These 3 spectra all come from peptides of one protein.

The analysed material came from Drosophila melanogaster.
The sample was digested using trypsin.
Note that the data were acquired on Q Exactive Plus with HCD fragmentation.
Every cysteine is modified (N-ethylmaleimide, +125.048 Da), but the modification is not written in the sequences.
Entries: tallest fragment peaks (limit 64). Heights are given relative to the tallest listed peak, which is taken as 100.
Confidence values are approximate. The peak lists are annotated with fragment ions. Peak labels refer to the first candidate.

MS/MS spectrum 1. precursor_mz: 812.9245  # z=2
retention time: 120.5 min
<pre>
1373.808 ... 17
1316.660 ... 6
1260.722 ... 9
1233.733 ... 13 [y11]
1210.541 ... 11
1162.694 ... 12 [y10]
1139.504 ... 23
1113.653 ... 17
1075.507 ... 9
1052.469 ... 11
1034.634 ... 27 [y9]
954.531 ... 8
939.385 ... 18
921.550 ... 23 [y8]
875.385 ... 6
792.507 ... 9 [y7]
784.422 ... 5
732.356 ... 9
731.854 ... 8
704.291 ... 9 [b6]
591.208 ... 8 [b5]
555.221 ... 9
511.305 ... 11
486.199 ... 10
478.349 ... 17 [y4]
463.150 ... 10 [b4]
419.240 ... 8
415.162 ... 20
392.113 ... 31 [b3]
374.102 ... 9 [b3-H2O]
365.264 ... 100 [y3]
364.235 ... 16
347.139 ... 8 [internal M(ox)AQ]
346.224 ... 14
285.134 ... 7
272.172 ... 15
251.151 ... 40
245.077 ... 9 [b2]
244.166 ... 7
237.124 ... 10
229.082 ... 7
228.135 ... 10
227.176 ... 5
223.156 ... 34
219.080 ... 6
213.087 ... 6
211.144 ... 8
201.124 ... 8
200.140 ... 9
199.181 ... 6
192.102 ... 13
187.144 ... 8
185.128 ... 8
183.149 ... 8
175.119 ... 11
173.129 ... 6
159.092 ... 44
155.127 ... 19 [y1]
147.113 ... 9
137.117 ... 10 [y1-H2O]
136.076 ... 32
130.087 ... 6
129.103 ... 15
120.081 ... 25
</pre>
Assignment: DEM(ox)AQLENSLLPLK(+8) 0.99

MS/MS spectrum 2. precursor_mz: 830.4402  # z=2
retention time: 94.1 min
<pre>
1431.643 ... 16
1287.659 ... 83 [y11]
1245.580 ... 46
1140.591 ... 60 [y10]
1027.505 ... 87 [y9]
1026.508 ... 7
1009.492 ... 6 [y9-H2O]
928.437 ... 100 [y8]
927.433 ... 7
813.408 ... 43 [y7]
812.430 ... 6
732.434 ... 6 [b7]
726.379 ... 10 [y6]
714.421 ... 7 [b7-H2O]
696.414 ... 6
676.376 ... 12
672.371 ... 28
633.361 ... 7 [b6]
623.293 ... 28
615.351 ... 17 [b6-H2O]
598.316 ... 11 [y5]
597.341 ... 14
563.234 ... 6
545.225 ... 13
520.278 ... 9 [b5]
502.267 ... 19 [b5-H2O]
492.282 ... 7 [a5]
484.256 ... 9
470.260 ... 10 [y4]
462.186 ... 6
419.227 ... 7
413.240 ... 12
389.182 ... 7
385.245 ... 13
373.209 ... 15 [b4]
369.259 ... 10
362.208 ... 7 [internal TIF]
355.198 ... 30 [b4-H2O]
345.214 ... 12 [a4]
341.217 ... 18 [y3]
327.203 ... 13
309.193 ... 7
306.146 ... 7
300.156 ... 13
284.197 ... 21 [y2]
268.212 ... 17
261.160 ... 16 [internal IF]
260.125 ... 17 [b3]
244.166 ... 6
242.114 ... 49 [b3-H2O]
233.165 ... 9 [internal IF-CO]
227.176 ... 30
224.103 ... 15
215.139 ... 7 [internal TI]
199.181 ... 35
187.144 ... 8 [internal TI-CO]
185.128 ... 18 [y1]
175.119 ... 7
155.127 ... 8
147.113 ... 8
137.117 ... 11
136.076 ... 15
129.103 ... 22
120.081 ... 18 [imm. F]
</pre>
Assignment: GTTIFLVDSQQEGVR(+10) 0.90

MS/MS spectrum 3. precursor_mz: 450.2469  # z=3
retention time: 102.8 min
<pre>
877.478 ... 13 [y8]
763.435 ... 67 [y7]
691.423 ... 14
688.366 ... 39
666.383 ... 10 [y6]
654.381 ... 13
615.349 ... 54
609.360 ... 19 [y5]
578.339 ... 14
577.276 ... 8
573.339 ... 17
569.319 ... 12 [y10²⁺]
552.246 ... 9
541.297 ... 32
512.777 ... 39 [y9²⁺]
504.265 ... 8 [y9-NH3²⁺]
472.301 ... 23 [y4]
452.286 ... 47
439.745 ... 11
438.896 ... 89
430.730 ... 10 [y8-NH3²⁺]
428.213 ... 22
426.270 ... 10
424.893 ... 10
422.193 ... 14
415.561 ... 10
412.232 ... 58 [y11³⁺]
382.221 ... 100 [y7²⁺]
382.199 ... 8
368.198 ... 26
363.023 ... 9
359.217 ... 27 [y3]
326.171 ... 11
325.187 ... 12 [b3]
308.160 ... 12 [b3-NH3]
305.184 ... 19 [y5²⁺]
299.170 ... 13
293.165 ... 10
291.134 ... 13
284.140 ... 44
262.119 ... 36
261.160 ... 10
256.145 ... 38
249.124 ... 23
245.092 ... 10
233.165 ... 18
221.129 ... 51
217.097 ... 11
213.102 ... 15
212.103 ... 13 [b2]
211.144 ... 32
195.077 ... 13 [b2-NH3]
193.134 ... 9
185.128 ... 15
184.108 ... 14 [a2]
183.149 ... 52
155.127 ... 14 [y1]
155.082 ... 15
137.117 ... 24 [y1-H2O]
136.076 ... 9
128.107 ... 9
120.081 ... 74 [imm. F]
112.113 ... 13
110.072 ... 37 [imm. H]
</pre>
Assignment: NPLFNPGHIFGK(+8) 0.99

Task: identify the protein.
Complex I assembly factor Egm, mitochondrial (Egm, Q5U117).

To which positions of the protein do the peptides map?
DEMAQLENSLLPLK (92-105), GTTIFLVDSQQEGVR (261-275), NPLFNPGHIFGK (477-488).

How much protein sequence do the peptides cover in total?
Sequence coverage: 41/639 residues, 6%.